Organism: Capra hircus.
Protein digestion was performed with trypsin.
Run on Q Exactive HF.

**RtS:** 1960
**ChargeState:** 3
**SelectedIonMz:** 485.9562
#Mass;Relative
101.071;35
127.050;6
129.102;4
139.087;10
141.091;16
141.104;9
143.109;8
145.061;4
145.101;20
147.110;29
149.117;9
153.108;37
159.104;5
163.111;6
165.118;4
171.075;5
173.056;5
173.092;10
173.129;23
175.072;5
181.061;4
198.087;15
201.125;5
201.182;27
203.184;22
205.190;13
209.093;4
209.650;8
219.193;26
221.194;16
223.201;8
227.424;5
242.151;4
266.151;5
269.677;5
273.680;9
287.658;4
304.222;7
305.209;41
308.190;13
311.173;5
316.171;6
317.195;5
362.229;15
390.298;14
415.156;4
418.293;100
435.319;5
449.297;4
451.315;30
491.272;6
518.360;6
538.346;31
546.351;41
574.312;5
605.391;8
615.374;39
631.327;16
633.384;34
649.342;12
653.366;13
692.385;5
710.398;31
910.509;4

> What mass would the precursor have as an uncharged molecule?
Computed: 1454.847 Da. Method: (m/z − 1.00728) × 3.

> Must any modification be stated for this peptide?
Yes. The peptide carries the following: an iTRAQ 8-plex tag on the N-terminus and an iTRAQ 8-plex tag on K8.

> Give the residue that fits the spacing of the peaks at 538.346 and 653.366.
The peaks are 115.020 apart, matching aspartate (D) with residue mass 115.027.

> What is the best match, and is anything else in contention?
(itraq8)-IQSLGDSK(itraq8)
Reliability: 0.99
Alternative assignments: none found

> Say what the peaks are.
b1 418.293, whole tag 305.209, b2 546.351, b3-H2O 615.374, imm(Q) 101.071, b3 633.384, y4 710.398, y2 538.346, y1 451.315, a1 390.298, y3 653.366, a3 605.391, a2 518.360, y2++ 269.677, y4-H2O 692.385, y6 910.509